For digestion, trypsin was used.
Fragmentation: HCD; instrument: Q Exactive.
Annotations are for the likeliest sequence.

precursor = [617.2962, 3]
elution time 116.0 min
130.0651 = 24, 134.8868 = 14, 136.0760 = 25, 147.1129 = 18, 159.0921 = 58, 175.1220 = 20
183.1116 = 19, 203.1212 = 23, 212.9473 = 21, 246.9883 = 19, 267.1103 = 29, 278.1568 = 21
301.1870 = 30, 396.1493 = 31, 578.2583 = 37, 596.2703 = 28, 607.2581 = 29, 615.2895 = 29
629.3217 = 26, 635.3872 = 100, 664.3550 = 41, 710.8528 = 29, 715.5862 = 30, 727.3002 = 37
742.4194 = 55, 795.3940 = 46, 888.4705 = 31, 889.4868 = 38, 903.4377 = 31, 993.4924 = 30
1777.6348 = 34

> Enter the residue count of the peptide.
The peptide is 15 residues long.

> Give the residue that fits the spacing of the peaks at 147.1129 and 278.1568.
It works out to 131.0439, which fits methionine (M) (residue mass 131.0405).

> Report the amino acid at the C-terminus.
Lysine, written K.

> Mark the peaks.
y1	147.1129
y2	278.1568
y5	664.3550
y6	795.3940
b2	267.1103
b3	396.1493
b5	596.2703
b6	727.3002
b5-H2O	578.2583
imm. W	159.0921

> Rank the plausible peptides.
EHEISMLSQMSWLMK (99%)

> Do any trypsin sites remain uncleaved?
No missed cleavages.

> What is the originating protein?
MKIAA0225 protein (Nup205, Q6ZQG1), residues 1163 to 1177.